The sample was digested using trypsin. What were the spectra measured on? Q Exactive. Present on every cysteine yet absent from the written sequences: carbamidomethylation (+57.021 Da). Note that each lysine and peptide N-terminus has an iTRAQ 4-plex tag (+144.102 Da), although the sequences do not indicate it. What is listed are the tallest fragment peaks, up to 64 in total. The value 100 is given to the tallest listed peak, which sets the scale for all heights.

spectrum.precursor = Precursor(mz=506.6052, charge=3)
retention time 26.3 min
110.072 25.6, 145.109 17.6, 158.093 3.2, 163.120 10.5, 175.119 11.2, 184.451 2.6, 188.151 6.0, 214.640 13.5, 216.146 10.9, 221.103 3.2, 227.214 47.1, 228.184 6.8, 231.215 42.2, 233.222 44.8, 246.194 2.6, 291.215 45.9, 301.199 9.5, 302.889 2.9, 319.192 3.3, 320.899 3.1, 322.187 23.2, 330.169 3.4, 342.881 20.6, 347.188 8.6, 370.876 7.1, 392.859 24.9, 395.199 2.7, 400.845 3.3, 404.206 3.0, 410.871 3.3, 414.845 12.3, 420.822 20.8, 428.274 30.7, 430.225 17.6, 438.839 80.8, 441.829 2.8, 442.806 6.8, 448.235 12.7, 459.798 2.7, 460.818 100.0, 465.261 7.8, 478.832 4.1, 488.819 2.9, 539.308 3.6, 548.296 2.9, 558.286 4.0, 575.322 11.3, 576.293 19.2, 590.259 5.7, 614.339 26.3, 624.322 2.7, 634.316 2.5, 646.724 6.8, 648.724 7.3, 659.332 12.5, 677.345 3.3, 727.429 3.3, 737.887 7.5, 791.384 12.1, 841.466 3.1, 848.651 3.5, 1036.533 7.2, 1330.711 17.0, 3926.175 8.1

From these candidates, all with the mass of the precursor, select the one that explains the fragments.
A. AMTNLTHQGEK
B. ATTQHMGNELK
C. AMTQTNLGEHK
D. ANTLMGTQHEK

C fits best.

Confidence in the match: high, 99%
Fragment annotation: 110.072 (imm H), 145.109 (intact tag), 188.151 (a1), 214.640 (y2++), 216.146 (b1), 291.215 (y1), 319.192 (a2), 347.188 (b2), 428.274 (y2), 430.225 (b3-H2O), 448.235 (b3), 539.308 (y3-H2O), 548.296 (a4), 558.286 (b4-H2O), 576.293 (b4), 614.339 (y4), 659.332 (b5-H2O), 677.345 (b5), 727.429 (y5), 791.384 (b6), 841.466 (y6)